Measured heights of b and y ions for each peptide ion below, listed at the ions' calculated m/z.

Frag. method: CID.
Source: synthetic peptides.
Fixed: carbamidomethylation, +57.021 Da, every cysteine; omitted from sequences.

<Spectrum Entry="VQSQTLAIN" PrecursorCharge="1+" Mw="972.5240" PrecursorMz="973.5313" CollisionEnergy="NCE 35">
<mz>315.166 317.182 430.266 443.225 531.314 544.273 657.357 659.372 728.394 746.404 841.478 874.463</mz>
<I>1 1 2 3 2 2 23 1 29 5 100 1</I>
<annotation>"b3" "y3" "y4" "b4" "y5" "b5" "b6" "y6" "b7" "y7" "b8" "y8"</annotation>
</Spectrum>

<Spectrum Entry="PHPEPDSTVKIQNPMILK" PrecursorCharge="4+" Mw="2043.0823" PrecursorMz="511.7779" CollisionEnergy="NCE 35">
<mz>147.113 187.144 231.111 235.119 260.197 279.637 301.191 332.172 337.151 358.212 362.223 363.517 373.281 380.667 395.246 401.212 422.241 428.928 431.190 443.898 457.939 461.214 478.784 480.725 481.912 496.281 528.632 542.831 558.267 571.647 592.365 601.314 601.374 633.333 642.889 665.344 673.294 686.405 715.417 722.365 743.919 760.326 770.891 792.445 836.412 843.476 861.374 949.496 956.560 960.442 974.022 1084.655 1183.723</mz>
<I>1 2 5 32 4 7 33 3 37 2 2 2 12 19 5 2 48 15 13 8 39 53 7 11 13 17 100 27 4 3 74 34 34 5 46 10 14 67 8 24 11 5 1 6 2 4 2 1 1 1 1 1 1</I>
<annotation>"y1" "y3++" "b4++" "b2" "y2" "b5++" "y5++" "b3" "b6++" "y6++" "y9+++" "b10+++" "y3" "b7++" "y10+++" "b11+++" "y7++" "y11+++" "b8++" "b12+++" "y12+++" "b4" "y8++" "b9++" "b13+++" "y13+++" "y14+++" "y9++" "b5" "y15+++" "y10++" "b11++" "y5" "b17+++" "y11++" "b12++" "b6" "y12++" "y6" "b13++" "y13++" "b7" "b14++" "y14++" "b15++" "y7" "b8" "b17++" "y8" "b9" "y17++" "y9" "y10"</annotation>
</Spectrum>

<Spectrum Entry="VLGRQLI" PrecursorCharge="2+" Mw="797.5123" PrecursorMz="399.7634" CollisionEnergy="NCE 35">
<mz>132.102 213.160 245.186 265.176 270.181 277.674 293.687 334.216 350.229 373.245 426.282 529.346 554.341 586.367 667.425 699.451</mz>
<I>3 22 5 1 1 1 1 11 14 1 1 1 6 100 13 8</I>
<annotation>"y1" "b2" "y2" "y4++" "b3" "b5++" "y5++" "b6++" "y6++" "y3" "b4" "y4" "b5" "y5" "b6" "y6"</annotation>
</Spectrum>

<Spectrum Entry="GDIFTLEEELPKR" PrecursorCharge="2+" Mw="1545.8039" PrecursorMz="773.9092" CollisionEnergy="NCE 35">
<mz>286.140 303.214 386.222 400.267 433.208 450.743 507.285 513.351 534.256 557.809 631.343 642.393 647.340 687.885 745.398 771.436 776.383 900.479 905.425 1013.563 1034.468 1114.610 1147.552 1244.604 1261.679 1372.699 1374.763</mz>
<I>9 2 1 76 4 1 5 59 11 24 49 36 11 91 6 1 2 100 8 59 26 56 22 2 14 1 1</I>
<annotation>"b3" "y2" "y6++" "y3" "b4" "y7++" "y8++" "y4" "b5" "y9++" "y10++" "y5" "b6" "y11++" "y12++" "y6" "b7" "y7" "b8" "y8" "b9" "y9" "b10" "b11" "y10" "b12" "y11"</annotation>
</Spectrum>

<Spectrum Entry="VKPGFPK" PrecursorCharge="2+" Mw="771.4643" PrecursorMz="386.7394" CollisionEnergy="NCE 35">
<mz>147.113 228.171 244.166 273.158 313.687 325.223 337.205 391.234 448.255 529.313 545.308 626.366 673.403</mz>
<I>1 20 1 1 1 1 3 1 1 1 100 1 1</I>
<annotation>"y1" "b2" "y2" "y5++" "b6++" "b3" "y6++" "y3" "y4" "b5" "y5" "b6" "y6"</annotation>
</Spectrum>

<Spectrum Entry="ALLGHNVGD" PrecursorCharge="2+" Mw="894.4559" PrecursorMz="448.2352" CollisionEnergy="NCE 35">
<mz>134.045 185.128 191.066 271.122 290.135 298.213 303.672 353.206 355.234 356.175 381.716 404.178 412.717 492.293 541.237 598.258 606.336 705.404 711.342 762.426 824.426</mz>
<I>8 37 29 1 3 10 1 3 1 72 22 4 9 3 3 47 5 59 100 28 1</I>
<annotation>"y1" "b2" "y2" "y5++" "y3" "b3" "b6++" "b7++" "b4" "y7++" "b8++" "y4" "y8++" "b5" "y5" "y6" "b6" "b7" "y7" "b8" "y8"</annotation>
</Spectrum>

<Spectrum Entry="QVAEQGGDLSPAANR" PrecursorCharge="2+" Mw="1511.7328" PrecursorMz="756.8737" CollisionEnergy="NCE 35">
<mz>228.134 289.162 299.171 360.199 422.220 428.214 431.236 479.241 528.289 543.270 556.273 607.792 613.294 615.321 643.310 670.315 692.844 728.405 785.342 843.432 898.427 900.453 957.475 985.458 1082.511 1085.533 1153.548 1214.576 1224.585 1285.613 1338.628 1384.682</mz>
<I>2 6 3 6 1 5 2 1 100 4 5 2 3 56 10 4 1 23 6 9 12 16 49 21 1 17 3 9 3 18 2 1</I>
<annotation>"b2" "y2" "b3" "y3" "y8++" "b4" "y4" "y10++" "y5" "y11++" "b5" "y12++" "b6" "y6" "y13++" "b7" "y14++" "y7" "b8" "y8" "b9" "y9" "y10" "b10" "b11" "y11" "b12" "y12" "b13" "y13" "b14" "y14"</annotation>
</Spectrum>

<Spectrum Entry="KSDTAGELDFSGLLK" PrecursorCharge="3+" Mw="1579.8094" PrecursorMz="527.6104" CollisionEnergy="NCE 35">
<mz>166.084 187.144 215.655 216.134 216.608 252.127 259.171 260.197 280.637 331.161 332.705 345.159 373.281 390.219 401.701 430.302 432.209 459.214 503.246 511.282 517.334 532.748 539.793 560.267 576.264 604.775 625.835 661.317 664.403 683.348 689.310 717.859 726.864 779.430 802.394 892.514 917.421 1021.556 1064.490 1078.578 1149.615 1208.543 1321.627</mz>
<I>1 3 1 1 1 1 1 7 1 4 12 14 3 26 64 23 4 81 15 3 38 3 5 7 24 2 1 13 61 1 95 38 1 100 19 12 11 1 1 1 1 1 1</I>
<annotation>"b3++" "y3++" "y4++" "b2" "b4++" "b5++" "y5++" "y2" "b6++" "b3" "y6++" "b7++" "y3" "y7++" "b8++" "y4" "b4" "b9++" "b5" "y9++" "y5" "b10++" "y10++" "b6" "b11++" "b12++" "y12++" "b13++" "y6" "y13++" "b7" "b14++" "y14++" "y7" "b8" "y8" "b9" "y9" "b10" "y10" "y11" "b12" "b13"</annotation>
</Spectrum>

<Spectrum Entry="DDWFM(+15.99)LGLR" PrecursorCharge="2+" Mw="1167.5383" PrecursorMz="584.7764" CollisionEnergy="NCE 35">
<mz>175.119 231.061 288.203 303.176 345.224 376.710 417.140 458.309 469.749 527.263 564.209 605.344 711.244 752.412 824.328 881.350 938.492 994.434 1053.519</mz>
<I>9 4 23 1 60 3 33 52 100 6 19 60 32 94 33 21 14 14 1</I>
<annotation>"y1" "b2" "y2" "y5++" "y3" "y6++" "b3" "y4" "y7++" "y8++" "b4" "y5" "b5" "y6" "b6" "b7" "y7" "b8" "y8"</annotation>
</Spectrum>

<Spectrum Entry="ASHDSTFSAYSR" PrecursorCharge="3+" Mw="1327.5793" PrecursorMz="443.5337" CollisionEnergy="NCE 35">
<mz>159.076 175.119 213.111 262.151 292.145 296.135 300.125 365.680 373.659 411.162 416.203 417.175 425.214 452.693 496.251 498.194 517.233 577.741 583.283 585.762 599.242 730.352 746.310 831.400 833.342 904.380</mz>
<I>5 3 4 11 33 1 4 26 23 11 8 26 100 8 31 2 3 3 50 5 17 2 18 1 3 2</I>
<annotation>"b2" "y1" "y3++" "y2" "y5++" "b3" "b6++" "y6++" "b7++" "b4" "y7++" "b8++" "y3" "b9++" "y4" "b5" "y9++" "b11++" "y5" "y10++" "b6" "y6" "b7" "y7" "b8" "b9"</annotation>
</Spectrum>

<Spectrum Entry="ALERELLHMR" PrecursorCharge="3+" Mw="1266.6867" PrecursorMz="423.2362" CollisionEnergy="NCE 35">
<mz>175.119 185.128 222.113 278.655 300.161 306.159 314.171 335.197 356.703 399.718 443.218 470.272 477.769 481.775 542.290 547.295 556.302 599.315 669.386 712.399 798.429 825.483 962.542</mz>
<I>8 16 34 11 3 32 1 12 6 33 77 3 13 16 100 4 24 61 2 30 1 19 1</I>
<annotation>"y1" "b2" "y3++" "y4++" "b5++" "y2" "b3" "y5++" "b6++" "y6++" "y3" "b4" "y7++" "b8++" "y8++" "b9++" "y4" "b5" "y5" "b6" "y6" "b7" "b8"</annotation>
</Spectrum>

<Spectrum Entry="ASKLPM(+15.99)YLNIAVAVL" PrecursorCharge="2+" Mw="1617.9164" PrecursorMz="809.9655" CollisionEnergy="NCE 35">
<mz>231.170 287.171 302.207 400.255 401.276 404.207 472.313 497.308 574.313 585.397 609.831 644.344 659.365 694.884 699.440 730.931 744.418 774.447 812.524 920.491 975.587 1034.534 1122.623 1147.618 1218.655 1219.676 1317.724 1332.760 1388.761 1460.854 1487.829</mz>
<I>1 1 1 4 2 1 2 1 1 1 2 3 16 53 3 7 100 1 1 7 1 3 1 8 5 8 9 1 5 1 1</I>
<annotation>"y2" "b3" "y3" "b4" "y4" "b7++" "y5" "b5" "b10++" "y6" "b11++" "b6" "b12++" "b13++" "y7" "y13++" "b14++" "y14++" "y8" "b8" "y9" "b9" "y10" "b10" "b11" "y11" "b12" "y12" "b13" "y13" "b14"</annotation>
</Spectrum>